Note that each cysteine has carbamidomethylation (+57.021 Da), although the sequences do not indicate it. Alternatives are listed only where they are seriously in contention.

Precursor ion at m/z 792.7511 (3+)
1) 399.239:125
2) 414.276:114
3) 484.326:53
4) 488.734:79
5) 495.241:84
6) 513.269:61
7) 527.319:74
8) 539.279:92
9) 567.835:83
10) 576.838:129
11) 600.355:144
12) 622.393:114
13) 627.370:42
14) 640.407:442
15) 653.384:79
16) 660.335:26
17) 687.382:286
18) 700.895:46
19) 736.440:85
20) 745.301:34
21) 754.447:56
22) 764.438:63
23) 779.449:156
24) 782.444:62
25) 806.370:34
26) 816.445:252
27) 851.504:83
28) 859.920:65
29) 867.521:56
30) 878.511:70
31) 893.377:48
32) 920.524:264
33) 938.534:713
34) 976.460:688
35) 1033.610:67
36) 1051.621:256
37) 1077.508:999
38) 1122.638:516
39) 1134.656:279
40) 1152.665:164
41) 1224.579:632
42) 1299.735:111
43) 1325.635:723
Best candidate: GVELKLPGGSITFTCESWVAPK (confidence 0.50); GVELKLPGGSLTFTCESWVAPK (confidence 0.50)
I/L variants: identical fragment masses.
Measured neutral mass: 2375.231 Da
Ions assigned under the best match: 414.276: y4; 488.734: y8++; 513.269: int(PGGSIT); 527.319: b5; 567.835: b12-H2O++; 576.838: b12++; 600.355: y5; 622.393: b6-H2O; 640.407: b6; 687.382: y6; 700.895: b14++; 851.504: b9; 859.920: y16-H2O++; 920.524: b10-H2O; 938.534: b10; 976.460: y8; 1033.610: b11-H2O; 1051.621: b11; 1077.508: y9; 1134.656: b12-H2O; 1152.665: b12; 1224.579: y10; 1299.735: b13; 1325.635: y11

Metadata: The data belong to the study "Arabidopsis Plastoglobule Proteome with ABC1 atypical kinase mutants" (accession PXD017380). Taxon: Arabidopsis thaliana. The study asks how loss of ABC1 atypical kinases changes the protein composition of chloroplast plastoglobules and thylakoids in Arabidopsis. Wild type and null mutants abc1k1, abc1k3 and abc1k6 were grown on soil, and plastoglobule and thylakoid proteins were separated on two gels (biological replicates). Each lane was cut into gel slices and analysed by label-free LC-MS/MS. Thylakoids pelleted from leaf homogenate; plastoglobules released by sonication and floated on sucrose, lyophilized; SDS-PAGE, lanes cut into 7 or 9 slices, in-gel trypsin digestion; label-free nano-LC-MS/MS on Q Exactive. Conditions of this sample: strain: Col-0; time: 2.5 weeks growth; medium: soil, 16 hour photoperiod. Proteins were digested with trypsin. MS/MS acquired on Q Exactive.